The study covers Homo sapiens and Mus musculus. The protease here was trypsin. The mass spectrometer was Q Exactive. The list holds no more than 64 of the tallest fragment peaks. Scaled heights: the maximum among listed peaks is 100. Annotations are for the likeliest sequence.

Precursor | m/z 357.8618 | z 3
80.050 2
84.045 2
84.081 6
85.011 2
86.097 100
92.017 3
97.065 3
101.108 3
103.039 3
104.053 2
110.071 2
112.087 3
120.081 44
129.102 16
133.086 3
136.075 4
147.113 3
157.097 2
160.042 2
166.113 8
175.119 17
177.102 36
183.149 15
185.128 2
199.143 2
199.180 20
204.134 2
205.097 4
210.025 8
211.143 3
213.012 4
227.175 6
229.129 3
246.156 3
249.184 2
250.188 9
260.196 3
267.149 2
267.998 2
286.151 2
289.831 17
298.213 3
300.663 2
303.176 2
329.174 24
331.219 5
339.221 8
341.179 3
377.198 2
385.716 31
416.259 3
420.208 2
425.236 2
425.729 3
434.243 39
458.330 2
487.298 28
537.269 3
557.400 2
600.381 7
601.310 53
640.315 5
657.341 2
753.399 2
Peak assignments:
175.119 y1+
331.219 y2+
166.113 y2++
300.663 y5++
657.341 y6+
329.174 y6++
385.716 y7++
434.243 y8++
289.831 y8+++
205.097 b2+
640.315 y6-NH3+
753.399 y7-NH3+
377.198 y7-NH3++
425.236 y8-H2O++
425.729 y8-NH3++
177.102 a2+
183.149 int(PL-CO)
211.143 int(PL)
537.269 int(PLGGPD)
86.097 L/I immonium
112.087 R-NH3 immonium
120.081 F immonium
Shortlist:
  GFPLGGPDRR	secure
Chemical formula: C47H74N16O13
Mass error: +1.3 ppm
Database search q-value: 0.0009
Residues whose order the peaks leave open: G1-F2, G6-D8